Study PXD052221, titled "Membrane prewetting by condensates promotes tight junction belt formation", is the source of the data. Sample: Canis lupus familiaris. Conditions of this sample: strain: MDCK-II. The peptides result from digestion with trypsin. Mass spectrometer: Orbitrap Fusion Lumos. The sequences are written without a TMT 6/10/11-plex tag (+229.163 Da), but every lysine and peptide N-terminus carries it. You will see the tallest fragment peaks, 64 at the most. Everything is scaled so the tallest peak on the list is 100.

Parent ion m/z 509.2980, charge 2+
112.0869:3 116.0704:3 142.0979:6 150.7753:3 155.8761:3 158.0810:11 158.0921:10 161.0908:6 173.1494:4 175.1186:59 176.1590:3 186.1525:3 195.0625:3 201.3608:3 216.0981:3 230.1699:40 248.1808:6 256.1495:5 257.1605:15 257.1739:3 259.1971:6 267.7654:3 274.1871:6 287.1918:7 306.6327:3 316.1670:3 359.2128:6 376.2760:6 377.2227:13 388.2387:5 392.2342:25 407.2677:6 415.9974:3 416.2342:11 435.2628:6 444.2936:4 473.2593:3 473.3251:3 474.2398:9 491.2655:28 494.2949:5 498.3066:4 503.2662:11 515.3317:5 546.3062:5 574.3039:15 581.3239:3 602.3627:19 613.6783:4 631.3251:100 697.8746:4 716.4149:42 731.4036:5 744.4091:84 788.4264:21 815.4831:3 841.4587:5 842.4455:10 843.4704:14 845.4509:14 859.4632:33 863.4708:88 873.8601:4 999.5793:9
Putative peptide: GESAGLVR [99%]
Chemical formula: C40[13C]4H77N12[15N]O14
Theoretical neutral mass: 1016.5817 Da
Mass error: -0.3 ppm
Backbone bonds with an ion: 7 of 7
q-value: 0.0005
Species: Bos taurus
Precursor neutral mass: 1016.581 Da
Fragment matches: 631.33 -> b5+, 744.41 -> b6+, 175.12 -> y1+, 716.41 -> a6+, 230.17 -> whole tag, 602.36 -> y6+, 257.16 -> y2-NH3+, 574.30 -> b4+, 843.47 -> b7+, 416.23 -> b2+, 503.27 -> b3+, 158.09 -> y1-NH3+, 287.19 -> b1+, 274.19 -> y2+, 259.20 -> a1+, 731.40 -> y7+, 515.33 -> y5+, 388.24 -> a2+, 546.31 -> a4+, 444.29 -> y4+, 498.31 -> y5-NH3+, 216.10 -> int SAG, 815.48 -> a7+, 112.09 -> Imm-R-NH3